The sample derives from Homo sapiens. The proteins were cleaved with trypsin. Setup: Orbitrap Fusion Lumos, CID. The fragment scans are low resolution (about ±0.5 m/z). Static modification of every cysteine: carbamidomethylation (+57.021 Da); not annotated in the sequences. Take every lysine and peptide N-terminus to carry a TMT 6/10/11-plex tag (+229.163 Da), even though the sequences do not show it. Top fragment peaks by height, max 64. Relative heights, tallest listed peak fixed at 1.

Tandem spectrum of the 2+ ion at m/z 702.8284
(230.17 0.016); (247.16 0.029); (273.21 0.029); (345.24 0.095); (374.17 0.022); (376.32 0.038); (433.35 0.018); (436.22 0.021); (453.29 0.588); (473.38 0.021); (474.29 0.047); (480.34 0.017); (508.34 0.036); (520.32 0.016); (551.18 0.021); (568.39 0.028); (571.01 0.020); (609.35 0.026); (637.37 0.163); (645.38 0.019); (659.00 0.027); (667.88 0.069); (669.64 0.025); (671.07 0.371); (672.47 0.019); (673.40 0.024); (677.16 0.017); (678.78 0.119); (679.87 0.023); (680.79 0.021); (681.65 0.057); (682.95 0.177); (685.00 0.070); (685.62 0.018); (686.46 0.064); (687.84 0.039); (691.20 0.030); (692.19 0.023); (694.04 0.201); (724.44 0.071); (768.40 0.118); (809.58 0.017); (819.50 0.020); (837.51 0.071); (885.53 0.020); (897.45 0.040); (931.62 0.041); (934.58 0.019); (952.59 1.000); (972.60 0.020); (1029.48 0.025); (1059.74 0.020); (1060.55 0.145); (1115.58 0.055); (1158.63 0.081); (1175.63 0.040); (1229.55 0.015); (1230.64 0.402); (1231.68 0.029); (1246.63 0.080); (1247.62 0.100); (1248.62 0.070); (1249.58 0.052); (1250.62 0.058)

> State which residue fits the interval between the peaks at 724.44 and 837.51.
For a gap of 113.07, the match is leucine or isoleucine (L/I), with residue mass 113.08.

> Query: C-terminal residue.
Arginine, written R.

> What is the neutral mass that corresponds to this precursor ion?
1403.642 Da, calculated as (m/z − 1.00728) × 2.

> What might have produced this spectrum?
DYESLDYDR
Confidence in the match: 99%

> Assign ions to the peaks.
273.21 y2-NH3, 345.24 b1, 436.22 y3-NH3, 453.29 y3, 480.34 a2, 508.34 b2, 568.39 y4, 609.35 a3, 637.37 b3, 694.04 precursor-H2O 2+, 724.44 b4, 768.40 y6, 819.50 b5-H2O, 837.51 b5, 897.45 y7, 934.58 b6-H2O, 952.59 b6, 1060.55 y8, 1115.58 b7, 1230.64 b8, 1231.68 b8 isotope

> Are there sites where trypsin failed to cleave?
No missed sites.